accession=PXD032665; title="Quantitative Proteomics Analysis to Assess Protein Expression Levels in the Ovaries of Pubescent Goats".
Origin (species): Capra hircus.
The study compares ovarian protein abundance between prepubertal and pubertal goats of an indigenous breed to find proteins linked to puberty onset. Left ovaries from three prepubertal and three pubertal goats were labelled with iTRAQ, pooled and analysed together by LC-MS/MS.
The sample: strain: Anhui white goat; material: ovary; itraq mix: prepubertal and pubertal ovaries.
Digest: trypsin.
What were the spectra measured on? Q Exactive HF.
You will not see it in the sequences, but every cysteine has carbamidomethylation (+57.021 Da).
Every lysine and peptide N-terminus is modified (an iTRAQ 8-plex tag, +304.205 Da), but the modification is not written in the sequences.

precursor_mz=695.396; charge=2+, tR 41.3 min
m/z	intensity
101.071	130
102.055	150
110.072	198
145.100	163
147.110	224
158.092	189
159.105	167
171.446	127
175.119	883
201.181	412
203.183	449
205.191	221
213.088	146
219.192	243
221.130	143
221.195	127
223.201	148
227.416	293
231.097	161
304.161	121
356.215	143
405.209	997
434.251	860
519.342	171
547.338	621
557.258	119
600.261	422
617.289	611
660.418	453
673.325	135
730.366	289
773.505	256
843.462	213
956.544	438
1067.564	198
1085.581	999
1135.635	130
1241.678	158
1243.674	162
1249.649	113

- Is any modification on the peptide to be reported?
  No, nothing to report.

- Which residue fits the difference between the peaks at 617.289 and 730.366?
  The residue mass of leucine or isoleucine (L/I) is 113.084, which matches the gap of 113.077.

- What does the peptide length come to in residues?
  Number of residues: 9.

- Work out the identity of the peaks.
  175.12 = y1; 304.16 = y2; 405.21 = y3; 617.29 = y5; 730.37 = y6; 843.46 = y7; 956.54 = y8; 434.25 = b1; 547.34 = b2; 660.42 = b3; 773.51 = b4; 158.09 = y1-NH3; 600.26 = y5-NH3; 519.34 = a2; 213.09 = int. PD; 231.10 = int. TE; 102.06 = Imm-E

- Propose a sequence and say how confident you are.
  ELLLPDTER
Confidence in the match: confident, 99%

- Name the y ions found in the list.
  y1, y2, y3, y5, y6, y7 and y8.

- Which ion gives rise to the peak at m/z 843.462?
  m/z 843.462 is assigned as y7, that is, the last 7 residues (LLPDTER), charge 1+.

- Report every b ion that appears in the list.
  b1, b2, b3 and b4.

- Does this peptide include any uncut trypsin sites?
  None.